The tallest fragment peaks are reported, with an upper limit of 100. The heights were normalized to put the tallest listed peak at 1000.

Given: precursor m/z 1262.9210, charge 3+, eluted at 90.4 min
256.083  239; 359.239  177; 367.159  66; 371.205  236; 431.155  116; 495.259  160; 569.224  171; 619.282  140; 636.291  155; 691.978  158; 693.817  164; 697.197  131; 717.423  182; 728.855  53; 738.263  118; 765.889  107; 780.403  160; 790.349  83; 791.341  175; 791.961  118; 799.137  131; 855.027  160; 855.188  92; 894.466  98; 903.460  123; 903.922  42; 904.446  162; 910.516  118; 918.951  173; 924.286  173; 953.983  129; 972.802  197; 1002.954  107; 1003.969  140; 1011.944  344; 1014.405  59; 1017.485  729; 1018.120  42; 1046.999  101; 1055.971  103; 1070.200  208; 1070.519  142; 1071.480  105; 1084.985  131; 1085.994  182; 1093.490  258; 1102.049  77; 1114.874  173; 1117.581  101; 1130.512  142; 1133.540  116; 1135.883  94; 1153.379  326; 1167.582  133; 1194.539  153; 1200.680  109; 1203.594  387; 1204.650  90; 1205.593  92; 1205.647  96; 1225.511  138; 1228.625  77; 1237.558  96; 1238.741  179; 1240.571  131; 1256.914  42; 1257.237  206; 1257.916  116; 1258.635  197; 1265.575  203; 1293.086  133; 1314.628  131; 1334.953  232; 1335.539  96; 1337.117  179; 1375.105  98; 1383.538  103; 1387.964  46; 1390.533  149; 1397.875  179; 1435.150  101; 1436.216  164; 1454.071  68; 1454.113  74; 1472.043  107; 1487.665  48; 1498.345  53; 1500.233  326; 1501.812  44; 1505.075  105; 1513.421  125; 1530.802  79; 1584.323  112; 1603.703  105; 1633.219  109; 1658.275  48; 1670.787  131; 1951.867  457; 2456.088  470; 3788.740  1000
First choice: [Gln->pyro-Glu]-QM[Oxidation]ATPYVEEYKDQLQQAYAQAQSVNSDDLNALR
Chance of being right: 90%
PTMs: cyclisation to pyroglutamate on the N-terminus and oxidation on M2 | Matched intensity: 25% | Bonds covered: 11 of 32 | Order not shown by the fragments: Q1-T4, P5-V7, E8-Q16, Q20-A21, S23-V24, S26-N30, A31-R33
Ions assigned: {"359.239": "y3", "367.159": "b4-CH4SO", "431.155": "b4", "765.889": "y14++", "790.349": "b7", "903.460": "y8", "1002.954": "b17-H2O++", "1011.944": "b17++", "1017.485": "y9", "1084.985": "b18-NH3++", "1093.490": "b18++", "1203.594": "y11", "1256.914": "precursor-H2O+++", "1257.237": "precursor-NH3+++", "1314.628": "y12-NH3", "1951.867": "b16", "2456.088": "b21"}

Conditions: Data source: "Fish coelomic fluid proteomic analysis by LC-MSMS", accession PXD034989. Digestion: trypsin. Which instrument? timsTOF Pro.